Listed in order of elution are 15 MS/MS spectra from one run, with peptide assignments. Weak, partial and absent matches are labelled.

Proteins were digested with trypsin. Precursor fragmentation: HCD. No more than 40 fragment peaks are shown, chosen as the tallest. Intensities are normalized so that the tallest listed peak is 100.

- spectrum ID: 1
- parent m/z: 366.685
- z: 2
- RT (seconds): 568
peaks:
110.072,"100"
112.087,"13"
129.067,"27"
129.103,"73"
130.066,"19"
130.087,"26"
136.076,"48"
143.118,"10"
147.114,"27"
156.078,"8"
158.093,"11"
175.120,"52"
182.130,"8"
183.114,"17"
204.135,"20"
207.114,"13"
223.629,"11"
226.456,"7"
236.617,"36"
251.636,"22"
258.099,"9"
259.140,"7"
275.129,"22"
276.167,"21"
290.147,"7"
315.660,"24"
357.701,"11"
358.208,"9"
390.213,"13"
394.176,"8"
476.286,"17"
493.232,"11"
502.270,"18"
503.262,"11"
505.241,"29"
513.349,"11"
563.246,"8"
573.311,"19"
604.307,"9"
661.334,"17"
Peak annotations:
imm(R-NH3)	112.087
b2	129.067
y1-NH3	158.093
y1	175.120
y2-NH3	259.140
y2	276.167
y3	390.213
y4	505.241
y5	604.307
y6	661.334
Possible identities:
#1 AGVDNTR, fairly high, 95%
Molecular formula: C28H49N11O12; Calculated monoisotopic mass: 731.3562 Da; Observed mass: 731.355 Da

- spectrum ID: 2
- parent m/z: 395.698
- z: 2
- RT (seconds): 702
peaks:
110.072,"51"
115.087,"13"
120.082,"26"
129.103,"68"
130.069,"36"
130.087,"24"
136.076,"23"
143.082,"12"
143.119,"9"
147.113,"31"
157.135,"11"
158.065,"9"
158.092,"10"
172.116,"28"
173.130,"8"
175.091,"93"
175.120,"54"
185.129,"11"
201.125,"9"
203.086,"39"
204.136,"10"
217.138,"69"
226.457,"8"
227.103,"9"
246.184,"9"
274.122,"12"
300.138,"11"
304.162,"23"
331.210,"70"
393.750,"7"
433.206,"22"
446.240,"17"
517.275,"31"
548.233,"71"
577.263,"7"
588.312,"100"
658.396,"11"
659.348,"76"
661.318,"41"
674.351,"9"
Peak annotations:
y1-NH3	158.092
a2	175.091
y1	175.120
b2	203.086
b3	274.122
y2	304.162
y4	446.240
y5	517.275
y6	588.312
y7	659.348
Possible identities:
#1 MAAAAAER, fairly high, 95%
Molecular formula: C31H55N11O11S; Calculated monoisotopic mass: 789.3803 Da; From protein: Single-stranded DNA binding protein Ssb-like OB fold domain-containing protein (LOC123076328, A0A3B6EKX5); Residues: 1-8; Observed mass: 789.381 Da

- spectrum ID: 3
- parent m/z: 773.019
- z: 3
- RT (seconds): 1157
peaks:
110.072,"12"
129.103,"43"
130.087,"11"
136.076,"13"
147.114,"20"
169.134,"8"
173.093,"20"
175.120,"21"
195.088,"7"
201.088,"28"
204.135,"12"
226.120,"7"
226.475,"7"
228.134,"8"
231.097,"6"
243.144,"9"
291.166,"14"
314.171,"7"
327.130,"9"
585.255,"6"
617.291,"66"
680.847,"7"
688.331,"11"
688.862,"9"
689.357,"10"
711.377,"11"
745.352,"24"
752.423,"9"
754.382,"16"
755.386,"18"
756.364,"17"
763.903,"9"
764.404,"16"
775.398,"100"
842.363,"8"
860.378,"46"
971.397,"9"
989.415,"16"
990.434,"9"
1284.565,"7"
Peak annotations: no assignments
Possible identities: no peptide assigned
Observed mass: 2316.035 Da

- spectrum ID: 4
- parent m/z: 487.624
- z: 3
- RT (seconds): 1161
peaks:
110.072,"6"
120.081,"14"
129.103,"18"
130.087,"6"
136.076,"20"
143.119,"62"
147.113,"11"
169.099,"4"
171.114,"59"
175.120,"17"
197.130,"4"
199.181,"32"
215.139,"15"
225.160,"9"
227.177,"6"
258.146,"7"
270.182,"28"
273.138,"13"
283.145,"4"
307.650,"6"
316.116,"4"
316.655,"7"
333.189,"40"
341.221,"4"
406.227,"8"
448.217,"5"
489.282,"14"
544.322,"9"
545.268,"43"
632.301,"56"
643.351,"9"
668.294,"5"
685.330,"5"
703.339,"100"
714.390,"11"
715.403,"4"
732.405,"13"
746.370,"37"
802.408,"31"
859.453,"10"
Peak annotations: no assignments
Possible identities: unidentified
Observed mass: 1459.850 Da

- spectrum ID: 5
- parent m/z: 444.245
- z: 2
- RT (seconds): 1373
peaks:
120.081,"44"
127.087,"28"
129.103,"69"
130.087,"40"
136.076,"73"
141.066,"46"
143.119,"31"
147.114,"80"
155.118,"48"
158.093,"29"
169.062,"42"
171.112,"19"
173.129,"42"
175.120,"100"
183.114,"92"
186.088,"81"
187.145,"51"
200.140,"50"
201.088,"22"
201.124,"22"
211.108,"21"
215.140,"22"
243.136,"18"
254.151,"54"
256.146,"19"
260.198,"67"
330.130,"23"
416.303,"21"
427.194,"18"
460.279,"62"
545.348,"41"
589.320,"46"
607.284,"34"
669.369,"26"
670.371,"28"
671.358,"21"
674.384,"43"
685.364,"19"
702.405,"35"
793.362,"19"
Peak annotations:
y1-H2O	129.103
y1-NH3	130.087
y1	147.114
a2	158.093
b2-NH3	169.062
b2	186.088
y2	260.198
int(EAE)	330.130
y4	460.279
y5	589.320
y6	702.405
Possible identities:
#1 ANLEAELK, fairly high, 90%
Molecular formula: C38H66N10O14; Calculated monoisotopic mass: 886.4760 Da; Observed mass: 886.475 Da

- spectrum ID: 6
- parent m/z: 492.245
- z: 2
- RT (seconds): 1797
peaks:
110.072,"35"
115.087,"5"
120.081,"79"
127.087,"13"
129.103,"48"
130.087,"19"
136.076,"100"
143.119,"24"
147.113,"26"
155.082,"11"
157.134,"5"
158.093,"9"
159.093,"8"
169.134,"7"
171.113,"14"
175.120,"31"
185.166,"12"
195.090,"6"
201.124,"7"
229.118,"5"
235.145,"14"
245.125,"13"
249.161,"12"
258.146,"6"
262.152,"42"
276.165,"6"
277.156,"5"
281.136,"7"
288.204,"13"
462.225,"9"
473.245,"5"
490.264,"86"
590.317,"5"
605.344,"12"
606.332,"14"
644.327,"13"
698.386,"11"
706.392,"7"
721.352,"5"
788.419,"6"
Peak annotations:
imm(F)	120.081
y1-H2O	129.103
y1-NH3	130.087
imm(Y)	136.076
y1	147.113
a2	235.145
b2-H2O	245.125
y6	606.332
y7	721.352
Possible identities:
#1 YVDPSAFGK, medium, 70%
#2 anything else, very low, 30%
Observed mass: 982.475 Da

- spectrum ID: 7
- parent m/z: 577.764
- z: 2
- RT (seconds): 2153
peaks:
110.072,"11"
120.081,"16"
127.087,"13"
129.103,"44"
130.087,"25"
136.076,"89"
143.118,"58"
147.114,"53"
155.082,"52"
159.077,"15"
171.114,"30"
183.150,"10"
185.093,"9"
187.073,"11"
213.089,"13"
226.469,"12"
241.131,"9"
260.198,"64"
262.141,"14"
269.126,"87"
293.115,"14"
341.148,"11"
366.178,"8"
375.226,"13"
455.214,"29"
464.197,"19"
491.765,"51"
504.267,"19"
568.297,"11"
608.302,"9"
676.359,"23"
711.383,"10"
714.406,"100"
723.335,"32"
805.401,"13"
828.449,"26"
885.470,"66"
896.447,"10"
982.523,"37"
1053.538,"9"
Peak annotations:
y1-H2O	129.103
y1-NH3	130.087
imm(Y)	136.076
y1	147.114
a2	159.077
b2	187.073
y2	262.141
y4	464.197
y6	676.359
y7	805.401
Possible identities:
#1 DAYEVLSDDK, fairly high, 95%
Molecular formula: C49H75N11O21; Calculated monoisotopic mass: 1153.5139 Da; Observed mass: 1153.513 Da
Probable second peptide in the scan: VAPGNPIEDLK (2+, m/z 576.82): b2 171.114, y2 260.198, y3 375.226, y4 504.267, y6 714.406, y7 828.449, y8 885.470, y9 982.523

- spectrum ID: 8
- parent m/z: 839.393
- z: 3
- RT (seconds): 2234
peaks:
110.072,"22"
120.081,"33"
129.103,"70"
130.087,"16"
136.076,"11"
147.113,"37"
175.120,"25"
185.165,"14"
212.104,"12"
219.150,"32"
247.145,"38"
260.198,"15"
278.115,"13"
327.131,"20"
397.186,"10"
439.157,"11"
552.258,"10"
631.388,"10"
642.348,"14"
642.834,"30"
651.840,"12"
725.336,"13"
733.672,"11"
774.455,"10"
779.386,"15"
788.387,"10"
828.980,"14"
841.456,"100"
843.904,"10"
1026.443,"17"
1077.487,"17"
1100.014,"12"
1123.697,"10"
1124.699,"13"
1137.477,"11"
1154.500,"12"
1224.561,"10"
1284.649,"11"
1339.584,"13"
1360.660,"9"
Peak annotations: no assignments
Possible identities: unknown
Observed mass: 2515.157 Da

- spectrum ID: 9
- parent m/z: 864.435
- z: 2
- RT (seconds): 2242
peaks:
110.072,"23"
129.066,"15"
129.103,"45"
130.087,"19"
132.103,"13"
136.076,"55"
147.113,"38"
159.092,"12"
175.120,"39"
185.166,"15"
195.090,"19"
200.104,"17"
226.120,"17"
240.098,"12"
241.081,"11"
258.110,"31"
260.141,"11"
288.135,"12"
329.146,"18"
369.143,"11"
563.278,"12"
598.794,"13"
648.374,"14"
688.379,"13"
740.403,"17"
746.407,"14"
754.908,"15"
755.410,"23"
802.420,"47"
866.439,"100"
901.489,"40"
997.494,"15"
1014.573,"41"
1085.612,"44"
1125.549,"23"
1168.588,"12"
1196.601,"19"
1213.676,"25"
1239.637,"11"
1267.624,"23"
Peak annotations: no assignments
Possible identities: unknown
Observed mass: 1726.855 Da

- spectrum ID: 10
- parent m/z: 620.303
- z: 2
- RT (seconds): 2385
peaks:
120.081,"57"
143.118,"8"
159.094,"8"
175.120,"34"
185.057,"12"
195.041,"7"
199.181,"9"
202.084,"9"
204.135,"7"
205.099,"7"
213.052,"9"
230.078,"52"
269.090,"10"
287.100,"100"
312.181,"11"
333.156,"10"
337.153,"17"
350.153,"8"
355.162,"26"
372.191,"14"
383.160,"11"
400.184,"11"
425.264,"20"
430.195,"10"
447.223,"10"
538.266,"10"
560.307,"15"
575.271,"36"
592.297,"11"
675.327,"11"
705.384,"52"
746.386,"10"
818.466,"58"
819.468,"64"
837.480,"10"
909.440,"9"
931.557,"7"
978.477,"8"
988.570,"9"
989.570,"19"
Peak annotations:
y2	204.135
y4-NH3	430.195
y4	447.223
y5	575.271
Possible identities:
#1 KEYMLQQDGK, very low, 35%
#2 KDSNEKGNYGK, very low, 10%
#3 anything else, low, 55%
More than one sequence is compatible with the scan.
Observed mass: 1238.591 Da

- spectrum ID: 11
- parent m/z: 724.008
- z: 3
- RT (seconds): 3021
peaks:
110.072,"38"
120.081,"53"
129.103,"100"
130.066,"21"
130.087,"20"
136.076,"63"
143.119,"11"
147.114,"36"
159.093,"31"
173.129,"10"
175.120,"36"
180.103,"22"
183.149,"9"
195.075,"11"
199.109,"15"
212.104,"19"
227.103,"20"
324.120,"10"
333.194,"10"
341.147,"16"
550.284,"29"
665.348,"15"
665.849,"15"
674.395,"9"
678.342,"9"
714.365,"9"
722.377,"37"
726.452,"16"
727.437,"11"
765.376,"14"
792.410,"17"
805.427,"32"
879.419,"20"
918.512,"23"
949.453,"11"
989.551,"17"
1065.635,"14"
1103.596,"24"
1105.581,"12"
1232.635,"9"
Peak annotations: no assignments
Possible identities: unidentified
Observed mass: 2169.002 Da

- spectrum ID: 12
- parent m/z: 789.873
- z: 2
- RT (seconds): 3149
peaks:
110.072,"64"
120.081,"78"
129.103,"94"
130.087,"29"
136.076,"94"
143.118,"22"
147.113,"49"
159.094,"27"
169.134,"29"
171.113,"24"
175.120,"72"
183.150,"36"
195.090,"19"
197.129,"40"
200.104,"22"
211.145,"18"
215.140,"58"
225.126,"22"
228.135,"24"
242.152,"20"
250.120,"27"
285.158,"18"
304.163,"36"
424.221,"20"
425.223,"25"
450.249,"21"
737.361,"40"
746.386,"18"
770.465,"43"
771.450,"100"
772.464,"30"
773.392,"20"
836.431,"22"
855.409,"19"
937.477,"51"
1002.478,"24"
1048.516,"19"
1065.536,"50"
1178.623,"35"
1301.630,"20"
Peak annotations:
imm(F)	120.081
imm(Y)	136.076
y1	175.120
a2	250.120
y6	855.409
y7	1002.478
y10	1301.630
Possible identities:
#1 NYGELFFQNYQR, medium, 70%
#2 AVNDVEDVM(ox)SNTLR, very low, 10%
#3 anything else, very low, 20%
More than one sequence is compatible with the scan.
Observed mass: 1577.731 Da
Probable second peptide in the scan: LGVQLQTVATDFQR (2+, m/z 788.43): b2 171.113, y3 450.249, y6 737.361, y7 836.431, y8 937.477, y9 1065.536, y10 1178.623

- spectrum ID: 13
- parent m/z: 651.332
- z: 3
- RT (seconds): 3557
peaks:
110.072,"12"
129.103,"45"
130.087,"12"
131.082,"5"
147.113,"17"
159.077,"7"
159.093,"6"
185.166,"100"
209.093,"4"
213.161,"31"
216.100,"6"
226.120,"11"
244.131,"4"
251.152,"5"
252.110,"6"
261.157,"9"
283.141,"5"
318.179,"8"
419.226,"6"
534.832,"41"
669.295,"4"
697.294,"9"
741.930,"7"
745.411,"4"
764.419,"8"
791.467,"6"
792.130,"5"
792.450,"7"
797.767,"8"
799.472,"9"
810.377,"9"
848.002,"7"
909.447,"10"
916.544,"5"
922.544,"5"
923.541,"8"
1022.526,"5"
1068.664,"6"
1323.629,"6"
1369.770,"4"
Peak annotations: no assignments
Possible identities: no reliable match
Observed mass: 1950.974 Da

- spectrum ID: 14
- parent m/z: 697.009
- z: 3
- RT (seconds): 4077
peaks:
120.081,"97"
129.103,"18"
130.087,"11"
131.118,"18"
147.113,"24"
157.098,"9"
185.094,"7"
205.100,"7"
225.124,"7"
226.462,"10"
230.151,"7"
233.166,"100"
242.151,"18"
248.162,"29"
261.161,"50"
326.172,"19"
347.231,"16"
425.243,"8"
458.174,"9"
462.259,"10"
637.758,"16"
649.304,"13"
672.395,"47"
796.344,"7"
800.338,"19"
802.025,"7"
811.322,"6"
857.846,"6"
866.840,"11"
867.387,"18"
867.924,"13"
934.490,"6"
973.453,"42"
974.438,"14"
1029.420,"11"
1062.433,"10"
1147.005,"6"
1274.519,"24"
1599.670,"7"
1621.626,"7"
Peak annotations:
y1-H2O	129.103
y1-NH3	130.087
y1	147.113
a2	157.098
b2	185.094
b6	649.304
b11	1274.519
Possible identities:
#1 SPMGYIYEAM(ox)DRAKEAIK, low, 55%
#2 anything else, low, 45%
Observed mass: 2088.005 Da

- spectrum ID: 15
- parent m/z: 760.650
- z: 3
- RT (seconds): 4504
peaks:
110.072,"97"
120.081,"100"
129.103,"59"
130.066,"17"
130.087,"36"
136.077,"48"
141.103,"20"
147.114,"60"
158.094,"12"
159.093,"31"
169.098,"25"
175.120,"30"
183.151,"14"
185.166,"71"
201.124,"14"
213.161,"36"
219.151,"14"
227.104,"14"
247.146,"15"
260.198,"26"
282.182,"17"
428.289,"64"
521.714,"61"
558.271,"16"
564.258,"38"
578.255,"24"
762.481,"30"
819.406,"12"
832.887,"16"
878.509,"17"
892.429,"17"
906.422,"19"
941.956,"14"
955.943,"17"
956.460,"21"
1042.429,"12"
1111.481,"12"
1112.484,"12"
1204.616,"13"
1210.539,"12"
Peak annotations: no assignments
Possible identities: unknown
Observed mass: 2278.928 Da